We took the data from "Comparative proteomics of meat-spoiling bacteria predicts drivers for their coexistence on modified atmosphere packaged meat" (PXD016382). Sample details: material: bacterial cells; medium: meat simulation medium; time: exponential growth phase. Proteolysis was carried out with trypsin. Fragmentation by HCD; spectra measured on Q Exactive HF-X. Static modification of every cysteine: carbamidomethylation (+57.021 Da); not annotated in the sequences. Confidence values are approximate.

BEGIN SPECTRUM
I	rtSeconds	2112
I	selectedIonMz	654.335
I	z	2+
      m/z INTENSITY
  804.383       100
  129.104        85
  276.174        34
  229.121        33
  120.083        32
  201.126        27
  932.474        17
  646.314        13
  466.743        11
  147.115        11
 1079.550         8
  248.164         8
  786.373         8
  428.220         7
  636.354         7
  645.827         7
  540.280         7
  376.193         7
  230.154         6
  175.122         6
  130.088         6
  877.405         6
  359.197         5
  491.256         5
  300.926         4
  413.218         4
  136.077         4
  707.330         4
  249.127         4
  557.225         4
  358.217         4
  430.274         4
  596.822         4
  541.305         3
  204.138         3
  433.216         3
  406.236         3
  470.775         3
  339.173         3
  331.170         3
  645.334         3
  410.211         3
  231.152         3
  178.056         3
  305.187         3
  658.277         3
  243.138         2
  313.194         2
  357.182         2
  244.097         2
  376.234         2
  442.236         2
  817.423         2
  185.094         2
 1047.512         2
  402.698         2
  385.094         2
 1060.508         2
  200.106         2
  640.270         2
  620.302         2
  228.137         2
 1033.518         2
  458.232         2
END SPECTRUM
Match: DLFKPSEDQTK (99%)
Intensity explained: 80%; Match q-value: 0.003; Protein's organism: Carnobacterium maltaromaticum; Measured neutral mass: 1306.655 Da
Annotation: 147.115 y1; 248.164 y2; 491.256 y4; 620.302 y5; 707.330 y6; 804.383 y7; 402.698 y7++; 932.474 y8; 466.743 y8++; 1079.550 y9; 540.280 y9++; 596.822 y10++; 229.121 b2; 376.193 b3; 817.423 b7; 1060.508 b9; 129.104 y1-H2O; 130.088 y1-NH3; 230.154 y2-H2O; 358.217 y3-H2O; 359.197 y3-NH3; 786.373 y7-H2O; 458.232 y8-NH3++; 201.126 a2; 645.334 prec-H2O++; 645.827 prec-NH3++; 185.094 PS internal; 244.097 DQ internal; 276.174 FK internal; 313.194 KPS internal; 442.236 KPSE internal; 557.225 PSEDQ internal; 658.277 PSEDQT internal; 120.083 imm. F